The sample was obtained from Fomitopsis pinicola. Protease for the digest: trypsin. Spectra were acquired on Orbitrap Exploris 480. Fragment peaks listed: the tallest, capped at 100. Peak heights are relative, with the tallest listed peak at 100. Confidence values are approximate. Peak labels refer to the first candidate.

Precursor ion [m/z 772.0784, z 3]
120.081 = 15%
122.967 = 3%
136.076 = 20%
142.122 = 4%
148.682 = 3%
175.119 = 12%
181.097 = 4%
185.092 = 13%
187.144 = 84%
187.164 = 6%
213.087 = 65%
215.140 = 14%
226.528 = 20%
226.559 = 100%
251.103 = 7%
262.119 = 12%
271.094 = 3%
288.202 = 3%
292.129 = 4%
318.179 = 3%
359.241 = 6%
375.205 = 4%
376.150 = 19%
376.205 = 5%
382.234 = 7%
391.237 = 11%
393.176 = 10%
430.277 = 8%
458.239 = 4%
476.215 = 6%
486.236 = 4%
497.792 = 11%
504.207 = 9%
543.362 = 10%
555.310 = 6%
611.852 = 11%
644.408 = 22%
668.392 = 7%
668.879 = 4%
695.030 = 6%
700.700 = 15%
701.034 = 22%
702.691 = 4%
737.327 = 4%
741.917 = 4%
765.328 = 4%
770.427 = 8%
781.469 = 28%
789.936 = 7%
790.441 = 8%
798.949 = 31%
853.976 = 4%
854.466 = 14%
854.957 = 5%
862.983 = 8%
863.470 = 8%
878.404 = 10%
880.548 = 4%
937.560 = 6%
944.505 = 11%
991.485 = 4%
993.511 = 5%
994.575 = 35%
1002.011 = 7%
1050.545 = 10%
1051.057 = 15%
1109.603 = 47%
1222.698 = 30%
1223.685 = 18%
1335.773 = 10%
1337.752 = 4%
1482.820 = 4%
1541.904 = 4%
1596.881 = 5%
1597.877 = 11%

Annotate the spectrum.
ion	m/z
F immonium	120.08
Y immonium	136.08
y1	175.12
int PD-CO	185.09
a2	187.14
int PD	213.09
b2	215.14
int GGF	262.12
y2	288.20
int YQ	292.13
int GFL	318.18
y3	359.24
int GGFL	375.21
int PDY	376.15
y7-H2O^2	382.23
y7^2	391.24
y4	430.28
y10^2	497.79
int PDYQ	504.21
y5	543.36
y11^2	555.31
y12^2	611.85
y6	644.41
y13^2	668.39
y20^3	700.70
y20^3 13C	701.03
y14^2	741.92
y15^2	770.43
y7	781.47
y16-H2O^2	789.94
y16-NH3^2	790.44
y16^2	798.95
y17-H2O^2	853.98
y17-NH3^2	854.47
y17^2	862.98
y8	880.55
y9	937.56
y18^2	944.51
y19-NH3^2	993.51
y10	994.58
y19^2	1002.01
y20^2	1050.55
y11	1109.60
y12	1222.70
y13	1335.77
y14	1482.82
y16	1596.88

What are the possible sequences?
TIPDYQGGFLLDGGVHTLAALR
Confidence: 99%
Next best: nothing close